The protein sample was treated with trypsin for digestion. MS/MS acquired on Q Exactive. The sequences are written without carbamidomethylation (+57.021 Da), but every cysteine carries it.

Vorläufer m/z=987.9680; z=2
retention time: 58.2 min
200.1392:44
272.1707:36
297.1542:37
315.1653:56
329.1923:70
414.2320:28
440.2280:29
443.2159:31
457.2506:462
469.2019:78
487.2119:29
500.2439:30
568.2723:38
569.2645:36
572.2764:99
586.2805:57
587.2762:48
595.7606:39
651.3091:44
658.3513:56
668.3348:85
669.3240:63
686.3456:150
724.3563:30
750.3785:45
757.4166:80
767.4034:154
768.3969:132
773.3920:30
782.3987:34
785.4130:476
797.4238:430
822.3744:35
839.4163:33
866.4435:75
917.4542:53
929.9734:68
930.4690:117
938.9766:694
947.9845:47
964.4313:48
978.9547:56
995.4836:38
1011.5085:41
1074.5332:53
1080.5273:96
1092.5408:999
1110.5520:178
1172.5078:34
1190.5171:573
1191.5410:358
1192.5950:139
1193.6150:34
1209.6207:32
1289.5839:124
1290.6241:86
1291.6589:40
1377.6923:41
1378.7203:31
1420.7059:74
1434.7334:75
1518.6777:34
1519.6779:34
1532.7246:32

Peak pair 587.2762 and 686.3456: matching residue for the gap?
The separation is 99.0694, consistent with valine (V) at residue mass 99.0684.

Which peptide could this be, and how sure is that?
AKDQGSVVPES[+79.9663]PKDQGPR
ID confidence: very high, 99%

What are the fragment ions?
{"y10-H3PO4": 1092.5408, "precursor-H3PO4 2+": 938.9766, "y10": 1190.5171, "b8": 785.4130, "y4": 457.2506, "y7": 797.4238, "b8-H2O": 767.4034, "b7": 686.3456, "y11": 1289.5839, "y5": 572.2764, "b11-H3PO4": 1080.5273, "b7-H2O": 668.3348, "a8": 757.4166, "y14-H3PO4": 1434.7334, "y8-H3PO4": 866.4435, "b14-H3PO4": 1420.7059, "y3": 329.1923, "b7-NH3": 669.3240, "a7": 658.3513, "precursor-H2O 2+": 978.9547, "b3": 315.1653, "b6": 587.2762, "b2": 200.1392, "b10": 1011.5085, "y10 2+": 595.7606, "y9-H3PO4": 995.4836, "b3-H2O": 297.1542, "b6-H2O": 569.2645, "y2": 272.1707, "y15-NH3 2+": 822.3744, "b14 13C": 1519.6779, "y10-H2O": 1172.5078, "b14": 1518.6777, "y16-H3PO4 2+": 839.4163, "b5": 500.2439, "y4-NH3": 440.2280}

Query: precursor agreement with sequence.
Compared with the calculated m/z (987.9677), the error amounts to +0.3 ppm.

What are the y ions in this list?
y2, y3, y4, y5, y7, y10 and y11.